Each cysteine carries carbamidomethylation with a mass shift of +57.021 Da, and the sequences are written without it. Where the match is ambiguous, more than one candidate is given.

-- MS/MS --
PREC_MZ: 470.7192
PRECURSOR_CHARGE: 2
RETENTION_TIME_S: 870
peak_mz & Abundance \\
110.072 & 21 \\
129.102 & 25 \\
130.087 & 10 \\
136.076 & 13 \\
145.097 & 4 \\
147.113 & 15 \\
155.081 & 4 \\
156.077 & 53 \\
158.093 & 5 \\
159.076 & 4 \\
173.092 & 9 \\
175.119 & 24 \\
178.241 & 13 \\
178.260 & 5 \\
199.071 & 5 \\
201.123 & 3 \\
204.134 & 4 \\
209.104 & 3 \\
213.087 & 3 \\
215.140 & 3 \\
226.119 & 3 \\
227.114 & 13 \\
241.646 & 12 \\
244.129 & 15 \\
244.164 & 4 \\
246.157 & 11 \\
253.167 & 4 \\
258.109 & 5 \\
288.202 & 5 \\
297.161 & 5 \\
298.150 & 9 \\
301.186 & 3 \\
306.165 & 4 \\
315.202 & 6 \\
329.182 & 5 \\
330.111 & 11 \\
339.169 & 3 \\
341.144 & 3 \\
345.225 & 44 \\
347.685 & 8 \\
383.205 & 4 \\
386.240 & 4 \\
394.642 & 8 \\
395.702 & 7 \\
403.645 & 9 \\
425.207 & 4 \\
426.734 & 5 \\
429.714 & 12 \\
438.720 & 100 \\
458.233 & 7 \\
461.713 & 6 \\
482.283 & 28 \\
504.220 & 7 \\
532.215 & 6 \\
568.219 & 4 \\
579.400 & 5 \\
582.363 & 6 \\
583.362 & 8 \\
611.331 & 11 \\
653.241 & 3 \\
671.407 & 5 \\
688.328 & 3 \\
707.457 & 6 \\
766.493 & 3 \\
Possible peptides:
- (pyro)-QAM(ox)EHGLR	near certain
Mods: cyclisation to pyroglutamate on the N-terminus and oxidation on M3 | Molecular formula: C38H61N13O13S | Calculated monoisotopic mass: 939.4233 Da | Precursor error: +0.6 ppm | Share of listed intensity explained: 44% | Cleavages seen: 5 of 7 | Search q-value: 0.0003 | Protein: Small ribosomal subunit protein uS11 (rpsK, Q2RFS4) | Precursor neutral mass: 939.424 Da
Peak annotations:
110.072	immonium H
155.081	a_2
158.093	y_1-NH3
175.119	y_1
241.646	y_4++
288.202	y_2
297.161	y_5-H2O++
306.165	y_5++
330.111	b_3
345.225	y_3
438.720	prec-CH4SO++
461.713	prec-H2O++
482.283	y_4
532.215	b_5-CH4SO
611.331	y_5
653.241	b_6

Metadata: The sample was obtained from Moorella thermoacetica ATCC 39073. Recorded for this sample: strain: ATCC 39073. Digestion was done with trypsin. For these measurements the instrument was Orbitrap Fusion Lumos and fragmentation was done by HCD.